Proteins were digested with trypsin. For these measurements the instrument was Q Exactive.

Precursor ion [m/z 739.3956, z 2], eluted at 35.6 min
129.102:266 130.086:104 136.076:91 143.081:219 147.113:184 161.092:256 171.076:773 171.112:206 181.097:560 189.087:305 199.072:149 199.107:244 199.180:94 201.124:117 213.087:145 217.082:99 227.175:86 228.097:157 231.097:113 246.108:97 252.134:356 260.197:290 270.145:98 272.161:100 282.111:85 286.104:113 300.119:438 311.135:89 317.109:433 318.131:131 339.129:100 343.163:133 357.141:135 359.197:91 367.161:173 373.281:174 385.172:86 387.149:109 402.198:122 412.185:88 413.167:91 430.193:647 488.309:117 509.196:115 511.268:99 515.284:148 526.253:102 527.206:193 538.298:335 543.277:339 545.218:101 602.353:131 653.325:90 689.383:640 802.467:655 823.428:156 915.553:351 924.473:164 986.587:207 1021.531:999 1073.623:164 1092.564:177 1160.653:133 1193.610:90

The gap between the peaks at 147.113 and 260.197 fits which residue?
Spacing 113.084 -> leucine or isoleucine (L/I), residue mass 113.084.

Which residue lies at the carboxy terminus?
K, that is, lysine.

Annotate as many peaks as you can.
* 129.10 = y1-H2O
* 130.09 = y1-NH3
* 147.11 = y1
* 161.09 = a2
* 171.08 = b2-H2O
* 189.09 = b2
* 228.10 = internal-SSA-H2O
* 246.11 = internal-SSA
* 260.20 = y2
* 272.16 = internal-SAI
* 300.12 = b3-H2O
* 317.11 = internal-SND
* 318.13 = b3
* 343.16 = internal-NDI
* 373.28 = y3
* 387.15 = b4-H2O
* 430.19 = internal-ISND
* 488.31 = y4
* 545.22 = b6-H2O
* 602.35 = y5
* 689.38 = y6
* 802.47 = y7
* 915.55 = y8
* 986.59 = y9
* 1073.62 = y10
* 1160.65 = y11

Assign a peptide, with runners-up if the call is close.
- STESSAIISNDILK, 90%

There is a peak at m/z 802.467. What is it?
The peak at m/z 802.467 is y7: the last 7 residues (ISNDILK), charge 1+.